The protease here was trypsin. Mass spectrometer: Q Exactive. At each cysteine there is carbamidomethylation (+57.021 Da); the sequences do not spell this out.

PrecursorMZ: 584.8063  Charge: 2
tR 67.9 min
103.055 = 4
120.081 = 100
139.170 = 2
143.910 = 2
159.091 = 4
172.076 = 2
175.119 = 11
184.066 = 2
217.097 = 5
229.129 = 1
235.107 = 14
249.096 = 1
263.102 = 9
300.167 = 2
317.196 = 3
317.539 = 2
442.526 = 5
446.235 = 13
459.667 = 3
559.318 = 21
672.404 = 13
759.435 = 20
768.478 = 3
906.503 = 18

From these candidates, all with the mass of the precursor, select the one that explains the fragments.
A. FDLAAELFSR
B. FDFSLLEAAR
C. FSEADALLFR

It is B, FDFSLLEAAR. b and y ions matched in the spectrum: 3 for A, 8 for B and 2 for C.

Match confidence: 99%
What each peak is:
| m/z | ion |
|---|---|
| 175.119 | y1 |
| 317.196 | y3 |
| 446.235 | y4 |
| 559.318 | y5 |
| 672.404 | y6 |
| 759.435 | y7 |
| 906.503 | y8 |
| 263.102 | b2 |
| 229.129 | y2-NH3 |
| 300.167 | y3-NH3 |
| 235.107 | a2 |
| 120.081 | imm. F |